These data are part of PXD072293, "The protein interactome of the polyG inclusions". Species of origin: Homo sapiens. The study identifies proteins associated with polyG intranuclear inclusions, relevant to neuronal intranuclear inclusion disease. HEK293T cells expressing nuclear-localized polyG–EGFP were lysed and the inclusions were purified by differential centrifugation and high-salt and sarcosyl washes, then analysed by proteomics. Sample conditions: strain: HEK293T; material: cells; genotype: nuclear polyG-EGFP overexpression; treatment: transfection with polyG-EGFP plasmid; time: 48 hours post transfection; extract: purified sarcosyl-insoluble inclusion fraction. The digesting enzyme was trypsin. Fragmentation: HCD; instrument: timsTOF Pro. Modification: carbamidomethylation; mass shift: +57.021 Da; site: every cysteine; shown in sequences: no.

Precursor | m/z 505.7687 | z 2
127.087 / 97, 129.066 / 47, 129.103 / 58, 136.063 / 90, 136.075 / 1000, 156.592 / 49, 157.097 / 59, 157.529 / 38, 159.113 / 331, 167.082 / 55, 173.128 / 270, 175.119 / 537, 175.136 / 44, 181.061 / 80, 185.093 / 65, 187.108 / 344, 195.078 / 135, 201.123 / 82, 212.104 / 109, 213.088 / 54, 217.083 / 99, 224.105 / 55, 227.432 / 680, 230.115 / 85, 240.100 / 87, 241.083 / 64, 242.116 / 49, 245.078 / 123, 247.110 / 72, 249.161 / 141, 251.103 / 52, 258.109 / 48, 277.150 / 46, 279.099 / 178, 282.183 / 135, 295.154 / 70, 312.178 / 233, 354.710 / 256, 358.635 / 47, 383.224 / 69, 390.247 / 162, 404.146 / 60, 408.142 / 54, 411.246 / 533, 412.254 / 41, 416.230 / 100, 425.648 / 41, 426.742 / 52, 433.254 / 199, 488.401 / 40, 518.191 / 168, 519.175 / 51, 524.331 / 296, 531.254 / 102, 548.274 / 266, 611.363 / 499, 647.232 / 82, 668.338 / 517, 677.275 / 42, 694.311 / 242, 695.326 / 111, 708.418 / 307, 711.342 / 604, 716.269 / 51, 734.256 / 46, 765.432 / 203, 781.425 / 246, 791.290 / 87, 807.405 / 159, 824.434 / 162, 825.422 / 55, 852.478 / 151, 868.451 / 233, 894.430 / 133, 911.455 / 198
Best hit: VSIYDSK[+43.0058]R, probable
Mods: carbamylation on K7
Monoisotopic mass: 1009.5193 Da
Explained intensity: 36%
Cleavages seen: 6 of 7
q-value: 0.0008
Protein match: Double-stranded RNA-specific adenosine deaminase (ADAR, P55265)
Residues: 1109-1116
Annotation: immonium Y (136.075), a2+ (159.113), y1+ (175.119), b2+ (187.108), b3-H2O+ (282.183), y3-NH3+ (416.230), y3+ (433.254), y4-NH3+ (531.254), y4+ (548.274), y5-NH3+ (694.311), y5+ (711.342), y6-NH3+ (807.405), y6+ (824.434), y7-NH3+ (894.430), y7+ (911.455)